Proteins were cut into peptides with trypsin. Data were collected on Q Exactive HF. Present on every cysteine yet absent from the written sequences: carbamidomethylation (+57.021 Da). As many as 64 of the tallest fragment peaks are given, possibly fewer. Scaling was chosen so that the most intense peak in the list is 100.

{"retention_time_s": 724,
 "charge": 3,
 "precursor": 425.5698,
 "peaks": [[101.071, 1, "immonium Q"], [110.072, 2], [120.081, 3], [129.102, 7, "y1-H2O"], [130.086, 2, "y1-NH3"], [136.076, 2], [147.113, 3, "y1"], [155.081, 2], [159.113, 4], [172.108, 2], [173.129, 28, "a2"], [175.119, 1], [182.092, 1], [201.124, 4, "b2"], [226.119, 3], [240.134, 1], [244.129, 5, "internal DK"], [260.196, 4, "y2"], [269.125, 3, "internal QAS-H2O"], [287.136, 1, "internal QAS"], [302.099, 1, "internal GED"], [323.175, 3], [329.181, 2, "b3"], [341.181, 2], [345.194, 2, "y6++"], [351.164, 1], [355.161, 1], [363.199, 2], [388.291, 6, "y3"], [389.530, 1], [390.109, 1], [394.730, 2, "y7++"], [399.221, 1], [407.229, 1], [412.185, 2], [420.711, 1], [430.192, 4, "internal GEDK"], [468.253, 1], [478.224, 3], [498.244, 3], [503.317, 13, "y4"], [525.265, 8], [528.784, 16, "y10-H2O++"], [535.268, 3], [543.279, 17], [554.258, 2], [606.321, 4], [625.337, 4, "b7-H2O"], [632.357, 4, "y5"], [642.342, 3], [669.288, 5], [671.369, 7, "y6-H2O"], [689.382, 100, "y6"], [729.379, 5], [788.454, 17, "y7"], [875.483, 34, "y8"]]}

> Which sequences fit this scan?
SLQASVGEDKLK (0.99)

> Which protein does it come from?
Uncharacterized protein (PPAR00522_LOCUS9227, A0A7S0YF17, Polytomella parva), residues 66 to 77.

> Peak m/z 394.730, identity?
The peak at m/z 394.730 is the ion y7++, which here means the last 7 residues (VGEDKLK), charge 2+.

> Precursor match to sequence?
m/z calculated: 425.5699. Resulting error: -0.2 ppm.